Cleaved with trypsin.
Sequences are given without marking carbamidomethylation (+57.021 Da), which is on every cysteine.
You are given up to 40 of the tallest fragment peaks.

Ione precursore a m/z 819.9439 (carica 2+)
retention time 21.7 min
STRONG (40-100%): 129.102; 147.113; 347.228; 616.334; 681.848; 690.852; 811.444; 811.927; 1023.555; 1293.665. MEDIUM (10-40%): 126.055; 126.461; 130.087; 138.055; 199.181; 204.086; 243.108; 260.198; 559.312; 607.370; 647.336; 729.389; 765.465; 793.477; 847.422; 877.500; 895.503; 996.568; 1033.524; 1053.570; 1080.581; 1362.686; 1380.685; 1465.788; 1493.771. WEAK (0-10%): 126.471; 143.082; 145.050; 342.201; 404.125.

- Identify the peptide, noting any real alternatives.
  RLHTVSVTEGPDSLK
Estimated probability: 99%

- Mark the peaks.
  129.102 -> y1-18; 130.087 -> y1-17; 147.113 -> y1; 260.198 -> y2; 347.228 -> y3; 559.312 -> y5; 607.370 -> b5; 616.334 -> y6; 681.848 -> b13-17(2+); 793.477 -> b7; 811.444 -> p-17(2+); 877.500 -> b8-17; 1023.555 -> b9; 1080.581 -> b10; 1362.686 -> b13-17